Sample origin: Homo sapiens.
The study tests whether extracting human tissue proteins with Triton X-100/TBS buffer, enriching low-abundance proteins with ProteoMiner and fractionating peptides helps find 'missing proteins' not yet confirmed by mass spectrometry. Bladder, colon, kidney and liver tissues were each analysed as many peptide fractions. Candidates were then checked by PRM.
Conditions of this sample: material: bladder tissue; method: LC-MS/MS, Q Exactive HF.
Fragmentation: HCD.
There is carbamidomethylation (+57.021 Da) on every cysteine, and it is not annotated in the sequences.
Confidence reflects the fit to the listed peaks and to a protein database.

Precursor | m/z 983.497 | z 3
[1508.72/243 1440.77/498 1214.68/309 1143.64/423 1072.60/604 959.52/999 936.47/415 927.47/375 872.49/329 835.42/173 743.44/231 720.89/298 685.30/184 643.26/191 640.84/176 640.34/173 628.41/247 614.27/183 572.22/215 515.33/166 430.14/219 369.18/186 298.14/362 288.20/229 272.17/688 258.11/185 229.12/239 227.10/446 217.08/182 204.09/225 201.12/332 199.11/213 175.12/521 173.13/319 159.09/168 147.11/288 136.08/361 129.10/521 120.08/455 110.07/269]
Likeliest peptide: KEVLDYSTPTTN(+0.98)GTPEAALSEDINLIR (99%)
Modifications: deamidation on N12
Molecular formula: C127H206N32O48
Calculated monoisotopic mass: 2947.4662 Da
Protein match: Signal recognition particle receptor subunit alpha (SRPRA, P08240)
Species: Homo sapiens
Order taken from the database: K1-S7, P9-T14, P15-E16, N24-L25
Fragment assignments:
175.12 y_1 +R
288.20 y_2 +I
515.33 y_4 +NL
628.41 y_5 +I
743.44 y_6 +D
872.49 y_7 +E
959.52 y_8 +S
1072.60 y_9 +L
1143.64 y_10 +A
1214.68 y_11 +A
1440.77 y_13 +PE
720.89 y_13^2
835.42 b_7
936.47 b_8 +T
1508.72 b_14
173.13 int(LS-CO)
199.11 int(TP)
201.12 int(LS)
217.08 int(TN(+0.98))
227.10 int(PE)
229.12 int(EV)
298.14 int(PEA)
369.18 int(PEAA)
136.08 imm Y